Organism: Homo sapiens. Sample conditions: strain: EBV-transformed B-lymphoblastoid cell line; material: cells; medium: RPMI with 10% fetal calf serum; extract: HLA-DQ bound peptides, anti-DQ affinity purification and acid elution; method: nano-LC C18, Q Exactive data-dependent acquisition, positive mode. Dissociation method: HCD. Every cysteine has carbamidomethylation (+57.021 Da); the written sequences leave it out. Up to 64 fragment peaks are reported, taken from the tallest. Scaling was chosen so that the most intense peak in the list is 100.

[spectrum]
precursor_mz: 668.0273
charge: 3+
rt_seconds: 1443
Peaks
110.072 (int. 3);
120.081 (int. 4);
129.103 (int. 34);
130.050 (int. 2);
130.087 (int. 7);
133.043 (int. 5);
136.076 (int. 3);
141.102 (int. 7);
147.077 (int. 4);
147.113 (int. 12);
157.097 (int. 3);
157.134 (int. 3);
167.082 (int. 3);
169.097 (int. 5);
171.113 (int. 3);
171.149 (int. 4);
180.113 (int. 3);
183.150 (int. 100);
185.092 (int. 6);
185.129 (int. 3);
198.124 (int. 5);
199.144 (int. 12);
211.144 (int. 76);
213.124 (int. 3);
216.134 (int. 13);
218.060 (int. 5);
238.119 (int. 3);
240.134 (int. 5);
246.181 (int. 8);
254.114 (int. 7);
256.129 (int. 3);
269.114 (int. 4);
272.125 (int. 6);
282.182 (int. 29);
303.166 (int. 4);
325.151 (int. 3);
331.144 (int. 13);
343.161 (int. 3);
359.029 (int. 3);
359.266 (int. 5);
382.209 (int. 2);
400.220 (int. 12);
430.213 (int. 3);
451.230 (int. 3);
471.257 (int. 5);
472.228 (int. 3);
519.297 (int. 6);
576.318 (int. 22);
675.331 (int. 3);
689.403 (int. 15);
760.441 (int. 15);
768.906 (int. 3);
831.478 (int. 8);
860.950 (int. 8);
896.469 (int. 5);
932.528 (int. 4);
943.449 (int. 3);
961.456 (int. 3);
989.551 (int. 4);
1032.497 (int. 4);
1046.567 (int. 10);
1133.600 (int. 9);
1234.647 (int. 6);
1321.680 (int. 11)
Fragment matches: 183.150 is a2; 211.144 is b2; 129.103 is y1-H2O; 282.182 is b3; 576.318 is y5; 689.403 is y6; 760.441 is y7; 216.134 is internal-SK; 331.144 is internal-LGC; 147.113 is y1; 400.220 is internal-PSSK; 1321.680 is y14; 1046.567 is y11; 1133.600 is y12; 246.181 is y2; 860.950 is y18++; 831.478 is y8; 141.102 is internal-AP-CO; 254.114 is internal-PSS-H2O; 130.087 is y1-NH3; 1234.647 is y13; 185.092 is internal-PS; 519.297 is y4; 272.125 is internal-PSS; 198.124 is internal-SK-H2O; 133.043 is imm(C(cam)); 896.469 is y19++; 169.097 is internal-AP; 359.266 is y3; 218.060 is internal-GC; 932.528 is y9; 303.166 is internal-SSK; 989.551 is y10; 167.082 is internal-PS-H2O; 256.129 is internal-APS; 157.097 is internal-PS-CO; 343.161 is internal-APSS; 185.129 is internal-LA; 238.119 is internal-APS-H2O; 157.134 is internal-LA-CO; 430.213 is internal-GCLV; 171.113 is internal-LG; 768.906 is y16++
Best match: PLAPSSKSTSGGTAALGCLVK
Estimated confidence: high, 99%
Also possible: -
Calculated monoisotopic mass: 2001.0565 Da | Bonds covered: 17 of 20 | Measured neutral mass: 2001.060 Da